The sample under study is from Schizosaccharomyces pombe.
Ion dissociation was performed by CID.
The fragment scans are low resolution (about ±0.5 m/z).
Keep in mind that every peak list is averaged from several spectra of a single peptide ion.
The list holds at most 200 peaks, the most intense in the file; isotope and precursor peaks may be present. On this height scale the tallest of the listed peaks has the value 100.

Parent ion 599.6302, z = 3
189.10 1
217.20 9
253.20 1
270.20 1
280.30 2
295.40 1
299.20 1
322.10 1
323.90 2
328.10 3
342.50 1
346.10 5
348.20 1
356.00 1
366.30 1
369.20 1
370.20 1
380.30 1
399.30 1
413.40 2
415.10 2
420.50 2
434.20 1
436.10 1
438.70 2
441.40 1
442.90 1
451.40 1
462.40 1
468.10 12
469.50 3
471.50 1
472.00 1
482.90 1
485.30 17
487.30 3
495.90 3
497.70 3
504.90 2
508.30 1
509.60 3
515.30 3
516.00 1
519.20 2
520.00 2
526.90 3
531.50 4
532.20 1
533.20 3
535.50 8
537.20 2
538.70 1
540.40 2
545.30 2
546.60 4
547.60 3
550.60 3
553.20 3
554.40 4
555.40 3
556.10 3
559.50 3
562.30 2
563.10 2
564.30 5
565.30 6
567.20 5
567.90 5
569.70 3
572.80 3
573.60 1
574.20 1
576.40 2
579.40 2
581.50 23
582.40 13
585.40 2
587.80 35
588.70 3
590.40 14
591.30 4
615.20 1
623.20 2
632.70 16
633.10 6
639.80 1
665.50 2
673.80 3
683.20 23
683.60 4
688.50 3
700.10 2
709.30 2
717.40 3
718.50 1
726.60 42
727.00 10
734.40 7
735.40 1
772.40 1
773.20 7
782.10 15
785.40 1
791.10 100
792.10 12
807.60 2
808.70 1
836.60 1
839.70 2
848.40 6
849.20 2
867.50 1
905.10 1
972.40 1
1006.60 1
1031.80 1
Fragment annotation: b3-H2O at 328.10; b3 at 346.10; y9^2 at 495.90; y5 at 531.50; y12^2 at 632.70; y13^2 at 683.20; y14^2 at 726.60; y15-H2O^2 or b15^2 at 782.10; y15^2 at 791.10; y16^2 at 848.40
Best hit: TDESTSSVTETKPVTSK (prob. 0.99)
Modified residues: none
Matched intensity: 38%
Bonds covered: 7 of 16
Protein match: Nucleoporin nup211 (nup211, O74424)
Position in protein: 1712-1728
Protein's organism: Schizosaccharomyces pombe